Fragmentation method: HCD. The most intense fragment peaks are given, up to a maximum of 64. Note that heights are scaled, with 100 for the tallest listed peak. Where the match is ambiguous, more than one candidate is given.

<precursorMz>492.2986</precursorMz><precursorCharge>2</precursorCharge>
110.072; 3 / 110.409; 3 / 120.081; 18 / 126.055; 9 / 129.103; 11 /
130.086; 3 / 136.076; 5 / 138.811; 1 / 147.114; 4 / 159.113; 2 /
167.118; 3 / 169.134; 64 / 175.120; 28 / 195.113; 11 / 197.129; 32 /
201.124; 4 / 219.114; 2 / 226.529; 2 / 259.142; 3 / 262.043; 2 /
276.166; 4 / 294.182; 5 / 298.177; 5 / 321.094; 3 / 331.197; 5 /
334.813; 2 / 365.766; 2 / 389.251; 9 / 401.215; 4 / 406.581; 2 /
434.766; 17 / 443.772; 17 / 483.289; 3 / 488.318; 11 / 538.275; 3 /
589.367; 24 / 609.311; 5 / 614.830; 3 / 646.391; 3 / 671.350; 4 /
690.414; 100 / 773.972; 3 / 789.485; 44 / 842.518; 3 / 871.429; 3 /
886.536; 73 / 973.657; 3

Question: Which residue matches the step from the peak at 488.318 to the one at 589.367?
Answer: Spacing 101.049 -> threonine (T), residue mass 101.048.

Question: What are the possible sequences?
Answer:
1. PPVTTVLTR - 0.99

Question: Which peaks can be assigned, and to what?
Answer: {"690.414": "y6", "886.536": "y8", "169.134": "internal-PV-CO", "789.485": "y7", "197.129": "internal-PV", "175.120": "y1", "589.367": "y5", "434.766": "y8-H2O^2+", "443.772": "y8^2+", "488.318": "y4", "195.113": "b2", "389.251": "y3", "294.182": "b3", "298.177": "internal-PVT", "201.124": "internal-VT", "276.166": "y2", "167.118": "a2", "483.289": "precursor-H2O^2+", "259.142": "y2-NH3"}

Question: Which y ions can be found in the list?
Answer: y1, y2, y3, y4, y5, y6, y7 and y8.

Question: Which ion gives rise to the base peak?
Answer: At m/z 690.414: y6, corresponding to the last 6 residues (TTVLTR), charge 1+.

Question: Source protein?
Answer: Pyruvate dehydrogenase E1 component subunit alpha, somatic form, mitochondrial (PDHA1, P08559), residues 50 to 58 (other genes whose proteins hold it: 1).

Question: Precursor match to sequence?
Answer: The error is +1.5 ppm, given a calculated m/z of 492.2978.